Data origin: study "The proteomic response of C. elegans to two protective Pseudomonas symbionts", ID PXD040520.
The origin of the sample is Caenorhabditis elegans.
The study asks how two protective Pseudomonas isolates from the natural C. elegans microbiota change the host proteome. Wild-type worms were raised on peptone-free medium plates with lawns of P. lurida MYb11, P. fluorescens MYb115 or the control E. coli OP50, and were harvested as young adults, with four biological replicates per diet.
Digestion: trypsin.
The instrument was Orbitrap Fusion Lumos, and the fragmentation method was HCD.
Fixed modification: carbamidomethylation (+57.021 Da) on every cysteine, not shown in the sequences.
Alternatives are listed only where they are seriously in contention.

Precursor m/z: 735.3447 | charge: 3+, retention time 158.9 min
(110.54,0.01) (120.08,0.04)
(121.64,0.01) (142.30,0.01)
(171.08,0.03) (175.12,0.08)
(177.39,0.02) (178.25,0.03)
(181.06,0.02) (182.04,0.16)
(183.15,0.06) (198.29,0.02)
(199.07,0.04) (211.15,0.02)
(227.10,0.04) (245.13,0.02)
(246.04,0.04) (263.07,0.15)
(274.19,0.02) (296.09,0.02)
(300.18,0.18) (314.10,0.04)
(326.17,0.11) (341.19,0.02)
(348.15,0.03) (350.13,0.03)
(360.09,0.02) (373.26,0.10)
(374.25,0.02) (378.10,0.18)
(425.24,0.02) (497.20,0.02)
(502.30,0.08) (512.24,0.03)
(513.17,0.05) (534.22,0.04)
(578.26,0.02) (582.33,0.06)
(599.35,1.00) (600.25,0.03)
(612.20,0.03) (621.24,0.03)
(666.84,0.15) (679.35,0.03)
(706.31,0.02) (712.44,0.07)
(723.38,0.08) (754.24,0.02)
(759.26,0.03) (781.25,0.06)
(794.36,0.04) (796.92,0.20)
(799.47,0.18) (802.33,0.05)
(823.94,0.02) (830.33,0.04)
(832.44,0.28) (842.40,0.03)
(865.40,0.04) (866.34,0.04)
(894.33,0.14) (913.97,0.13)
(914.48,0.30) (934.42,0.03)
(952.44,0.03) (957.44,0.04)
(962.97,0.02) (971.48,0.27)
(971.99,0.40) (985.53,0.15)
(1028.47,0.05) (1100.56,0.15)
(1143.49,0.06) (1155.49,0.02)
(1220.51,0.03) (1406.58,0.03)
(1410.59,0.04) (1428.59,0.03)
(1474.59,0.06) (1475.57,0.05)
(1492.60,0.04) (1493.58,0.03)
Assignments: 120.08 (F immonium), 175.12 (y1), 183.15 (int(LP-CO)), 199.07 (b2-CH4SO), 211.15 (int(LP)), 227.10 (int(PE)), 263.07 (b2), 274.19 (y2), 300.18 (y5++), 314.10 (b3-CH4SO), 326.17 (int(PEV)), 348.15 (int(PID(+21.98))), 350.13 (int(DYA)), 360.09 (b3-H2O), 373.26 (y3), 378.10 (b3), 425.24 (int(PEVV)), 497.20 (int(DYAF)), 502.30 (y4), 582.33 (y5-NH3), 599.35 (y5), 612.20 (b5), 666.84 (y12++), 712.44 (y6), 723.38 (y13++), 759.26 (b6), 796.92 (y14++), 799.47 (y7), 823.94 (y15-NH3++), 832.44 (y15++), 913.97 (y16++), 962.97 (y17-NH3++), 971.48 (y17++), 971.99 (y17++ isotope), 985.53 (y9), 1155.49 (b10-CH4SO), 1428.59 (b13-CH4SO), 1474.59 (b13-H2O), 1492.60 (b13)
Proposed sequence: DM(+15.99)DYAFLPIDADSIPEVVR + a sodium ion in place of a proton (+21.982 Da) (site open)
Conf.: 90%
Other contenders: none close
Protein match: Vitellogenin-6 (vit-6, P18948) | Location: 807-825 | Observed mass: 2203.012 Da